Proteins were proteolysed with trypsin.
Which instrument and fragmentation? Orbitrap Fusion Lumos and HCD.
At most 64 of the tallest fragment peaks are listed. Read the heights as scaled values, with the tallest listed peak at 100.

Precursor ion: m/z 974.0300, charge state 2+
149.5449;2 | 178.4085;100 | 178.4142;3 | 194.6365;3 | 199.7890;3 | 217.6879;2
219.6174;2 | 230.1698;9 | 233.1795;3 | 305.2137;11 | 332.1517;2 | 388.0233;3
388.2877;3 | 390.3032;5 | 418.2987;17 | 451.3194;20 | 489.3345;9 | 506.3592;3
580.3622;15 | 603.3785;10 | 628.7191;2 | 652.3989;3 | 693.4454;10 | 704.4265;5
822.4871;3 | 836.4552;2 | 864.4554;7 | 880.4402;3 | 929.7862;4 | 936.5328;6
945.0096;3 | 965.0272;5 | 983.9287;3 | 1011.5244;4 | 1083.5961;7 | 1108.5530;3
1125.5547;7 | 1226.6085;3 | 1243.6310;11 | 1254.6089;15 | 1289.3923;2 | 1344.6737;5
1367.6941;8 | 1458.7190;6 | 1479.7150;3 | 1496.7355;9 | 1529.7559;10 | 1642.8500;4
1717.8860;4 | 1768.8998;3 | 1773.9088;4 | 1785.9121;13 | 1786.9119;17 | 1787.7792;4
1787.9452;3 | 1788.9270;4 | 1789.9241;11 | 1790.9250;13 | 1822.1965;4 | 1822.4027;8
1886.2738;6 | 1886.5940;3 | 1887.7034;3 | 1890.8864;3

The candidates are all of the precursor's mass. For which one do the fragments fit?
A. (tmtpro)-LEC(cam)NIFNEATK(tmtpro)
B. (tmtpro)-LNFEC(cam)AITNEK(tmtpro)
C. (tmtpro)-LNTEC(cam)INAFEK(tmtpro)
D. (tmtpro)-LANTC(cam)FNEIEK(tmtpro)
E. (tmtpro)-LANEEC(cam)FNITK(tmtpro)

Option D: (tmtpro)-LANTC(cam)FNEIEK(tmtpro).

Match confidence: 99%
Peak labels:
m/z 305.2137: intact tag
m/z 390.3032: a1
m/z 418.2987: b1
m/z 451.3194: y1
m/z 489.3345: b2
m/z 580.3622: y2
m/z 603.3785: b3
m/z 693.4454: y3
m/z 704.4265: b4
m/z 822.4871: y4
m/z 836.4552: a5
m/z 864.4554: b5
m/z 936.5328: y5
m/z 965.0272: precursor-H2O++
m/z 1011.5244: b6
m/z 1083.5961: y6
m/z 1226.6085: y7-NH3
m/z 1243.6310: y7
m/z 1254.6089: b8
m/z 1344.6737: y8
m/z 1367.6941: b9
m/z 1458.7190: y9
m/z 1479.7150: b10-NH3
m/z 1496.7355: b10
m/z 1529.7559: y10